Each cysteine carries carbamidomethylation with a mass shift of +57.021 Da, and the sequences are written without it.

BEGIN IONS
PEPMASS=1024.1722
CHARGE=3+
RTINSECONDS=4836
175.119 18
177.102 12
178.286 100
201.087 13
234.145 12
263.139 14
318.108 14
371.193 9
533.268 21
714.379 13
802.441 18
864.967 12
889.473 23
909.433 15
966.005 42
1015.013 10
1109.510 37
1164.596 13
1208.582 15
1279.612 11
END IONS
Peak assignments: 175.119: y1, 201.087: internal-EA, 371.193: internal-EIQ, 533.268: y5, 802.441: y8, 889.473: y9, 909.433: b8, 1109.510: b10, 1164.596: y11, 1208.582: b11, 1279.612: b12
Suggested sequence: HEIISEAEAEVAEIQEQFQSGLVTAGER (90%)
Modifications: none; Calculated mass: 3069.4891 Da; Mass error: +1.8 ppm; Explained intensity: 46%; Cleavages seen: 9 of 27; Protein match: DNA-directed RNA polymerase subunit beta' (rpoC, P0A8T8); Neutral mass: 3069.495 Da

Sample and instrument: The biological material was derived from Escherichia coli. Sample conditions: run type: fraction series; strain: K12; material: affinity pull-down eluate from cell lysate; genotype: SPA-tagged yacL; treatment: anti-FLAG pull-down, bait YacL; extract: sulfo-SDA crosslinked tryptic peptides, peptide size exclusion fraction; fraction: SEC fraction 08. The proteins underwent trypsin digestion. MS used: Orbitrap Fusion Lumos.